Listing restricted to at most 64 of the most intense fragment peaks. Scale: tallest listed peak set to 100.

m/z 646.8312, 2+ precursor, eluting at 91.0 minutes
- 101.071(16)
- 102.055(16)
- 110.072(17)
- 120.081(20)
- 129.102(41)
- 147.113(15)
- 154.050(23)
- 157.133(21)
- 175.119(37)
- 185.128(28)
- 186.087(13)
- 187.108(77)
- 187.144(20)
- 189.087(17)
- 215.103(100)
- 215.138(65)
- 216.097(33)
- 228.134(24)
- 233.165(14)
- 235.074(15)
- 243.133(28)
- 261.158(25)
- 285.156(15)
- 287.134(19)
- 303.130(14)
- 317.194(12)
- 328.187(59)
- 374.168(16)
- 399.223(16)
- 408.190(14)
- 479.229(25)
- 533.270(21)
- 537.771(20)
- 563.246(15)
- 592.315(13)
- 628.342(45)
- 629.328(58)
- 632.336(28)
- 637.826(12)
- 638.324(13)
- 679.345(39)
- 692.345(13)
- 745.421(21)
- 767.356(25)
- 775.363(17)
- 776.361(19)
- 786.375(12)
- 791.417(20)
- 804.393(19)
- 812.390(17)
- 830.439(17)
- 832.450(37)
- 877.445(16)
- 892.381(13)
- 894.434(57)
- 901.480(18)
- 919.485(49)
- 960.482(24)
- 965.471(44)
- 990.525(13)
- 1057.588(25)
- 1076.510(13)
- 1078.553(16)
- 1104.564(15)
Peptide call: DVLASQSLAM(ox)NK - 99%
Theoretical neutral mass: 1291.6442 Da
Mass error: +2.8 ppm
Matched intensity: 41%
Backbone bonds with an ion: 9 of 11
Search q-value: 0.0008
Precursor neutral mass: 1291.648 Da
Order not fixed by the main ion series: D1-V2, S5-Q6
Fragment ions: y1 (147.113), y2 (261.158), y3 (408.190), y4 (479.229), y5 (592.315), y6 (679.345), y8 (894.434), y9 (965.471), y10 (1078.553), b2 (215.103), b3 (328.187), b4 (399.223), y1-H2O (129.102), y8-CH4SO (830.439), y9-CH4SO (901.480), a2 (187.108), precursor-H2O(2+) (637.826), internal ASQ (287.134), internal SQS (303.130), internal ASQS (374.168), Imm-Q (101.071), precursor-H2O(2+) iso1 (638.324)

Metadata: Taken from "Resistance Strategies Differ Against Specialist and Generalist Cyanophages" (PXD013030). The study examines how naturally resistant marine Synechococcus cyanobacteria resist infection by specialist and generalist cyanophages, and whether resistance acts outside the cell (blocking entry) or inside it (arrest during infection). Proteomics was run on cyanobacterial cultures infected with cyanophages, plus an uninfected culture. Sample conditions: organism: Synechococcus; treatment: cyanophage infection. Protein digestion was performed with trypsin. Precursors were fragmented using HCD; instrument: Q Exactive.